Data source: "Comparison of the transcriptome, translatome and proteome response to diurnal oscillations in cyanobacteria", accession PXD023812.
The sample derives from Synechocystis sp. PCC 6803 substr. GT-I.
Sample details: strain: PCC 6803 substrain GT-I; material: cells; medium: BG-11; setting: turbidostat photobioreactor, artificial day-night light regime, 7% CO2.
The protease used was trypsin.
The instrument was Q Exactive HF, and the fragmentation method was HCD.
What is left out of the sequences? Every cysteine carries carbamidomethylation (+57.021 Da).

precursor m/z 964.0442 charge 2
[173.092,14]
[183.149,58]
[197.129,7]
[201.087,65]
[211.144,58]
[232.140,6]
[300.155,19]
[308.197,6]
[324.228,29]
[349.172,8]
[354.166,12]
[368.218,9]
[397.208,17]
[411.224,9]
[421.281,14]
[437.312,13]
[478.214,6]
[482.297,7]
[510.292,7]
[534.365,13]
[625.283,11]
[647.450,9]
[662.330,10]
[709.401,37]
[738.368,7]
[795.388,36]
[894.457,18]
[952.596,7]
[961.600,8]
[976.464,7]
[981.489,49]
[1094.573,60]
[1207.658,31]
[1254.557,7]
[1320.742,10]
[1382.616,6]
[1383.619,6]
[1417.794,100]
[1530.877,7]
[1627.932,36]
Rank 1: AEVPLPLILSVGLFESDK
P(correct): 99%
Modifications: none
Formula: C90H147N19O27
Theoretical neutral mass: 1926.0714 Da
Error: +1.3 ppm
Explained intensity: 90%
From protein: 47 kD protein (slr0609, P74756)
Protein positions: 202-219
Measured neutral mass: 1926.074 Da
Fragment assignments: 1417.794 y13 | 201.087 b2 | 1094.573 y10 | 211.144 internal PL | 183.149 internal PL-28 | 981.489 y9 | 709.401 y13^2 | 1627.932 y15 | 795.388 y7 | 1207.658 y11 | 324.228 internal LPL | 300.155 b3 | 894.457 y8 | 397.208 b4 | 173.092 a2 | 421.281 internal PLPL | 534.365 internal PLPLI | 437.312 internal LPLI | 625.283 y5 | 1320.742 y12 | 647.450 internal PLPLIL | 349.172 y3 | 1530.877 y14 | 510.292 b5 | 482.297 a5 | 738.368 y6 | 197.129 internal VP | 478.214 y4 | 308.197 internal PLP
Likely interfering peptide: VVVTGLGAITPIGNTLQDYWQGLMEGR (3+, m/z 963.50): 232.140 y2 | 662.330 y6 | 976.464 y8 | 1254.557 y10 | 1382.616 y11